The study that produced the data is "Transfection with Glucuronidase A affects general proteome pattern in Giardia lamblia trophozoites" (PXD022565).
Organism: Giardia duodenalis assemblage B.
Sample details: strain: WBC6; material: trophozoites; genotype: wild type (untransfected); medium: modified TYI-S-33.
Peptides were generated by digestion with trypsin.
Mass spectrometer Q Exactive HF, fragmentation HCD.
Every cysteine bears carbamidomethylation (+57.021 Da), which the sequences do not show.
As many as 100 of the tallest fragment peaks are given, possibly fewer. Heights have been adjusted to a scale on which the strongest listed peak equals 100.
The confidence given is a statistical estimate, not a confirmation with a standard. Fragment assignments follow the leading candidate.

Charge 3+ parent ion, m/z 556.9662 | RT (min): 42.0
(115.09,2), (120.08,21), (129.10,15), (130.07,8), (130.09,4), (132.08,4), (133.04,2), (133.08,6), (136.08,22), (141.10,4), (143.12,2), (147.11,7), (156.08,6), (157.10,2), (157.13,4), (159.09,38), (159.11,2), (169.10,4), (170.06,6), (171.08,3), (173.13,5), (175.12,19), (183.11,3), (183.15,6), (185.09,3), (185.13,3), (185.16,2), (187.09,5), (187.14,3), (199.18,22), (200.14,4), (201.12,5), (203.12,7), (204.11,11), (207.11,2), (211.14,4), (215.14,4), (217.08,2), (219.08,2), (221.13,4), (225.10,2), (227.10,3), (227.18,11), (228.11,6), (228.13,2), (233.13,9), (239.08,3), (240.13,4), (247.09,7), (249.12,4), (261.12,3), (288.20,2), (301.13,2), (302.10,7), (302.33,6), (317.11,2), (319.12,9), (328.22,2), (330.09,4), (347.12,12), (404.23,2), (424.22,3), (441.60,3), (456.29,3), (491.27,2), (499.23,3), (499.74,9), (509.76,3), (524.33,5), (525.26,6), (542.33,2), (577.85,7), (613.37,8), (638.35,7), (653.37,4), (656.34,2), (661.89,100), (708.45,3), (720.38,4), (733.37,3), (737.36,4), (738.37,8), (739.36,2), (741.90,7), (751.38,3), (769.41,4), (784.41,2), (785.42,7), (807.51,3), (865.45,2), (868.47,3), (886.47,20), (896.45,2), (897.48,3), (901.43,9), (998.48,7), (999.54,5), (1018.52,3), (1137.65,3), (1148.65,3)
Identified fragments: y1 +R at 175.12 | y4 +PLA at 456.29 | y9(2+) at 542.33 | y10(2+) +A at 577.85 | y11(2+) +A at 613.37 | y12(2+) +P at 661.89 | y12(3+) at 441.60 | y13(2+) +C at 741.90 | b2 +WC at 347.12 | y6-NH3 at 708.45 | y10-NH3 at 1137.65 | y12-NH3(2+) at 653.37 | a2 at 319.12 | int. PAA at 240.13 | int. PAACV at 499.23 | imm. C(cam) at 133.04 | imm. W at 159.09
Candidate: WCPAACVVLRPLAR
Probability: 99%
Mods: only the fixed ones
Elemental formula: C74H121N23O17S2
Theoretical neutral mass: 1667.8752 Da
Error: +0.9 ppm
Intensity explained: 34%
Bonds covered: 7 of 13
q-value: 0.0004
Precursor neutral mass: 1667.877 Da
Residues whose order the peaks leave open: C6-R10, P11-A13